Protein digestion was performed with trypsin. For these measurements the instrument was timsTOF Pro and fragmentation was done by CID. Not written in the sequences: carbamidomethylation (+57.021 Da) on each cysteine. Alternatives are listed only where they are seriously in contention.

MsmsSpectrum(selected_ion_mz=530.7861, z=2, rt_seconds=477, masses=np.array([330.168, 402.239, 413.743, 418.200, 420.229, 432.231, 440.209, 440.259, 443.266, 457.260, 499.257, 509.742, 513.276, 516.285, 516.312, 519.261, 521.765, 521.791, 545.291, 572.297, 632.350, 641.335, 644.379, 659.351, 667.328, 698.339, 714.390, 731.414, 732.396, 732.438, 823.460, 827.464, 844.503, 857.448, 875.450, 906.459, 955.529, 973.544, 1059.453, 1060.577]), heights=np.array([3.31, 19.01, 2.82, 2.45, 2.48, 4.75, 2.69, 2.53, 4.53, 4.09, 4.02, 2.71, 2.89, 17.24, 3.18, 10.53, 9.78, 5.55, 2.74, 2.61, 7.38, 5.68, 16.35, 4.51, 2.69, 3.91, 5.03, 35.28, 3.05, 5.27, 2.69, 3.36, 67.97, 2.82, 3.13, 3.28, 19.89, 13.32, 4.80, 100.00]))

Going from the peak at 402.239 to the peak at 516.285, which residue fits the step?
Gap of 114.046 observed, consistent with residue mass 114.043 for asparagine (N).

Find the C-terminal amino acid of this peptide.
Lysine (K)

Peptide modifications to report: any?
Nope.

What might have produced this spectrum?
SELSKNPTGK
Estimated confidence: 99%

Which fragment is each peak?
y4 402.239; y5 516.285; y6 644.379; y7 731.414; y8 844.503; y9 973.544; b3 330.168; b5 545.291; b6 659.351; b8 857.448; y5-NH3 499.257; y7-NH3 714.390; y8-NH3 827.464; y8-H2O^2+ 413.743; y9-H2O 955.529; b6-H2O 641.335; b8-H2O^2+ 420.229; precursor-H2O^2+ 521.791; precursor 1060.577; internal LSKN 443.266

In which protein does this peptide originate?
Uridine 5'-monophosphate synthase (PYRE-F, Q42586), residues 223 to 232; the same sequence is also encoded elsewhere (other genes: 2).

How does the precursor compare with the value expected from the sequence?
Compared with the calculated m/z (530.7853), the error amounts to +1.5 ppm.

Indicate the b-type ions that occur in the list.
b3, b5, b6 and b8.